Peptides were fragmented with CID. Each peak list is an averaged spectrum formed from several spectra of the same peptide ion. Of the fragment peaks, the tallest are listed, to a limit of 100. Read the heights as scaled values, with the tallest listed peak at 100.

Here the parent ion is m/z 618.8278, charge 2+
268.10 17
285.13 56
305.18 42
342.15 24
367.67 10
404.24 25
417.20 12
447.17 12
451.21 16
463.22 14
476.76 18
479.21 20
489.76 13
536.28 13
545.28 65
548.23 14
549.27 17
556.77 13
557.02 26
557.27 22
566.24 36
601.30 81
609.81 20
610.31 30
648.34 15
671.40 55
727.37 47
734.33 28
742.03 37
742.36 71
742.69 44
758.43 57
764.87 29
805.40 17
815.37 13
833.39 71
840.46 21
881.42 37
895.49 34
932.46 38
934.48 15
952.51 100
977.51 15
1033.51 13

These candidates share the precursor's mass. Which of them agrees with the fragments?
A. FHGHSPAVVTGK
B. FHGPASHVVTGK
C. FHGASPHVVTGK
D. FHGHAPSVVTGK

(A)
In terms of matched b and y ions, the counts are 18 for A, 14 for B, 14 for C and 16 for D.

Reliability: secure
Peak labels: b2 (285.13) | y3 (305.18) | b3 (342.15) | b7^2+ (367.67) | y4 (404.24) | b8^2+ (417.20) | a4 (451.21) | y10^2+ (476.76) | b4 (479.21) | y11-H2O^2+ (536.28) | y11^2+ (545.28) | b5-H2O (548.23) | b5 (566.24) | precursor-H2O^2+ (609.81) | precursor-NH3^2+ (610.31) | y7 (671.40) | b7 (734.33) | y8 (758.43) | a8 (805.40) | b8-H2O (815.37) | b8 (833.39) | y9 (895.49) | b9 (932.46) | y10-H2O (934.48) | y10 (952.51) | b10 (1033.51)